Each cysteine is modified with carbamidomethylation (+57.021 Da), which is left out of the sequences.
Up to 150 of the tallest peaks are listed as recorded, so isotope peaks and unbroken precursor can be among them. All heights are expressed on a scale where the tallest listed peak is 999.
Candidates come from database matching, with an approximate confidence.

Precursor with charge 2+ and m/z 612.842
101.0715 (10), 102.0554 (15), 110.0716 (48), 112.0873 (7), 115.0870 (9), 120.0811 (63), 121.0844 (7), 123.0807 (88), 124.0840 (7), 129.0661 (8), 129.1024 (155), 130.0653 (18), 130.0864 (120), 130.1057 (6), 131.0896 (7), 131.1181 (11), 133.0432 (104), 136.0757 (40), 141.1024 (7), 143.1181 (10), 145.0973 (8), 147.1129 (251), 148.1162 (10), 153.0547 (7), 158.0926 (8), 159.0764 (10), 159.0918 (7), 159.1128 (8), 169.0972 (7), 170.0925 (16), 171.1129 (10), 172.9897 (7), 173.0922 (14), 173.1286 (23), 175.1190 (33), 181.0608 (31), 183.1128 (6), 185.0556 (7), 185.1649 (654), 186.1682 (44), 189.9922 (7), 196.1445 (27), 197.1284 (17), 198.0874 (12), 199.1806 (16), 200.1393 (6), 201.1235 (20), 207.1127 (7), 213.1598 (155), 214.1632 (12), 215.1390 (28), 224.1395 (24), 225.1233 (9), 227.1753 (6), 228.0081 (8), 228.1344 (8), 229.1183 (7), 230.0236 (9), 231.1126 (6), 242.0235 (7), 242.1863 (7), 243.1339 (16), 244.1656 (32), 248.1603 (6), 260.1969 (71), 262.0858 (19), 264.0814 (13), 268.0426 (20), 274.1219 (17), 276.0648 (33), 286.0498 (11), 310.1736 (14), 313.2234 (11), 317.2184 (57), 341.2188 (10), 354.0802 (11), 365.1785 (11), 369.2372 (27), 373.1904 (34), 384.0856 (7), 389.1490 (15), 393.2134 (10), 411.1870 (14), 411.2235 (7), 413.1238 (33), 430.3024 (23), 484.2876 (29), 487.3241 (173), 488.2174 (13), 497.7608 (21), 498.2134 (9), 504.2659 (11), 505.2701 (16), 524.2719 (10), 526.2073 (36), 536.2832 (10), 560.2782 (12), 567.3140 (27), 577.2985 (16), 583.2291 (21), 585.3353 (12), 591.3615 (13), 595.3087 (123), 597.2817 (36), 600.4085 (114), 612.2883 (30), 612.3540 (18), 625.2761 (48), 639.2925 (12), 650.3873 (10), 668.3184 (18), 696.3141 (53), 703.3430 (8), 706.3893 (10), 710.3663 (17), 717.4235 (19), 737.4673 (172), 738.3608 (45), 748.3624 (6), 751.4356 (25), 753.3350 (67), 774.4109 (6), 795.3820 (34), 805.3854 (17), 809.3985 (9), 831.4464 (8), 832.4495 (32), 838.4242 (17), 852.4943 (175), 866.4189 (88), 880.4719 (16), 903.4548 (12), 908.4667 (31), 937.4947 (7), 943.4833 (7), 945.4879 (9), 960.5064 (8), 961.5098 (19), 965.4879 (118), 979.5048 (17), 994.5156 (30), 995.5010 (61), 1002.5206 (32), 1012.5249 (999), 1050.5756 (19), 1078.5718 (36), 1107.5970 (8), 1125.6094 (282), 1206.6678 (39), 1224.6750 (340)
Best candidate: VICDHLGLGIK
Match probability: 99%
Observed mass: 1223.669 Da
Order not shown by the fragments: none
Fragment matches: 147.1129 [y1]; 260.1969 [y2]; 317.2184 [y3]; 430.3024 [y4]; 487.3241 [y5]; 244.1656 [y5++]; 600.4085 [y6]; 737.4673 [y7]; 369.2372 [y7++]; 852.4943 [y8]; 1012.5249 [y9]; 1125.6094 [y10]; 213.1598 [b2]; 373.1904 [b3]; 488.2174 [b4]; 625.2761 [b5]; 738.3608 [b6]; 795.3820 [b7]; 908.4667 [b8]; 965.4879 [b9]; 1078.5718 [b10]; 129.1024 [y1-H2O]; 130.0864 [y1-NH3]; 242.1863 [y2-H2O]; 994.5156 [y9-H2O]; 995.5010 [y9-NH3]; 497.7608 [y9-H2O++]; 1107.5970 [y10-H2O]; 185.1649 [a2]; 597.2817 [a5]; 710.3663 [a6]; 880.4719 [a8]; 937.4947 [a9]; 1050.5756 [a10]; 1224.6750 [precursor]; 143.1181 [int(LG-CO)]; 171.1129 [int(LG)]; 228.1344 [int(GLG)]; 274.1219 [int(IC)]; 276.0648 [int(CD)]; 341.2188 [int(LGLG)]; 389.1490 [int(ICD)]; 413.1238 [int(CDH)]; 526.2073 [int(ICDH)]; 110.0716 [imm(H)]; 133.0432 [imm(C(cam))]; 130.1057 [y1-H2O M+1]; 131.0896 [y1-NH3 M+1]; 148.1162 [y1 M+1]; 186.1682 [a2 M+1]; 214.1632 [b2 M+1]

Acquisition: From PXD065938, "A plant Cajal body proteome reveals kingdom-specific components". Biological source: Nicotiana benthamiana. Formaldehyde-fixed leaves; FANS then FAPS of CoilinA-GFP particles, ultracentrifugation; or TurboID biotin labelling with streptavidin enrichment. SDS-PAGE in-gel digestion, C18 StageTips; nanoLC-MS/MS on Exploris 480 (top20 HCD) or Q Exactive HF (top7). Conditions of this sample: material: leaf; extract: streptavidin-enriched biotinylated proteins; treatment: biotin labelling; method: Q Exactive HF, top7; pooled peak list. The peptides come from proteins digested with trypsin. Fragment peaks have been charge-reduced to 1+ wherever their charge could be determined.